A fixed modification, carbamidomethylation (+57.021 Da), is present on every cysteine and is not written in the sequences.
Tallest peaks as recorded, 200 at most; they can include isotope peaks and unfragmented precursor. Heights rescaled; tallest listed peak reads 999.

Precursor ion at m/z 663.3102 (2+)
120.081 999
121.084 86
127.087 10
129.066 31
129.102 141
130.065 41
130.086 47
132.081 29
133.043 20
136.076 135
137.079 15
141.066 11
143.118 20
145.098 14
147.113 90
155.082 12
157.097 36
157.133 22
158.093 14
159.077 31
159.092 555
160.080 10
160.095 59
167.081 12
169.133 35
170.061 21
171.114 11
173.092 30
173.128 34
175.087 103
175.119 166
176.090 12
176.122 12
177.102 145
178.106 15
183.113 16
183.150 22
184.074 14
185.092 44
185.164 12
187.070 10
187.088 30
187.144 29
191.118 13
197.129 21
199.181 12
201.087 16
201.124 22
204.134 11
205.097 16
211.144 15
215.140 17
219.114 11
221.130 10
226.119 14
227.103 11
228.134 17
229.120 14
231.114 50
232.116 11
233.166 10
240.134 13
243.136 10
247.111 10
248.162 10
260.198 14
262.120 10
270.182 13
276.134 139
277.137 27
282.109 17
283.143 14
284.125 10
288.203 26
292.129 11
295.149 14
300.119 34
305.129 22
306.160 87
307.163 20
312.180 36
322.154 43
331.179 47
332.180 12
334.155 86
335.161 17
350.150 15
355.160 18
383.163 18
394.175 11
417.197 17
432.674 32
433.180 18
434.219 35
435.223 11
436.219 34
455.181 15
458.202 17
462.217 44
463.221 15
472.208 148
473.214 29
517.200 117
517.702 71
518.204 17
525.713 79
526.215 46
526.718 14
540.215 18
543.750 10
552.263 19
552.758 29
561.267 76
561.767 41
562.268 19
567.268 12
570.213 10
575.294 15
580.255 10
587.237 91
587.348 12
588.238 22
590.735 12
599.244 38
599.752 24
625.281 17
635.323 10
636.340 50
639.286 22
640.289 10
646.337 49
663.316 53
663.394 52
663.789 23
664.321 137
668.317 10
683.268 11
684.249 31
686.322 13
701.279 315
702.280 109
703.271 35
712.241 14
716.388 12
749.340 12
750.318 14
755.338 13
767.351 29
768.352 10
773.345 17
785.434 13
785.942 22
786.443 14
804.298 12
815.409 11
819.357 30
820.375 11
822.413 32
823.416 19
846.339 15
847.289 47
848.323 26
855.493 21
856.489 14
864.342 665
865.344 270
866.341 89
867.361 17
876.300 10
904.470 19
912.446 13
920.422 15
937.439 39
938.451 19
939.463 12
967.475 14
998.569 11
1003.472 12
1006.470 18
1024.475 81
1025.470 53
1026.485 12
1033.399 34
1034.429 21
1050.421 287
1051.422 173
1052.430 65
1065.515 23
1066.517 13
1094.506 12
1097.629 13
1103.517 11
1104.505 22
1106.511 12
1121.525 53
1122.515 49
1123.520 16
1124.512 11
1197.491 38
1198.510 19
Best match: GFPSDWSLSW(ox)K [75%]
Neutral mass: 1324.606 Da
Peak annotations: 147.113 y1 +K | 436.219 y3 +SW(ox) | 636.340 y5 +SL | 822.413 y6 +W | 937.439 y7 +D | 1024.475 y8 +S | 1121.525 y9 +P | 561.267 y9^2+ | 205.097 b2 +GF | 129.102 y1-H2O | 130.086 y1-NH3 | 331.179 y2-H2O | 920.422 y7-NH3 | 1006.470 y8-H2O | 1103.517 y9-H2O | 1104.505 y9-NH3 | 552.263 y9-H2O^2+ | 552.758 y9-NH3^2+ | 187.088 b2-H2O | 177.102 a2 | 663.316 parent^2+ | 282.109 int(PSD-H2O) | 300.119 int(PSD) | 120.081 imm. F | 159.092 imm. W | 121.084 imm. F iso1 | 160.095 imm. W iso1 | 178.106 a2 iso1 | 332.180 y2-H2O iso1 | 561.767 y9^2+ iso1 | 562.268 y9^2+ iso2 | 823.416 y6 iso1 | 938.451 y7 iso1 | 1025.470 y8 iso1

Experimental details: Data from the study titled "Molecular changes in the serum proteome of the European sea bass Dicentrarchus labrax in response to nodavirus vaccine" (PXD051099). Material from Dicentrarchus labrax was analysed. Sample conditions: material: blood serum. Proteins were digested with trypsin. MS used: Orbitrap Exploris 480.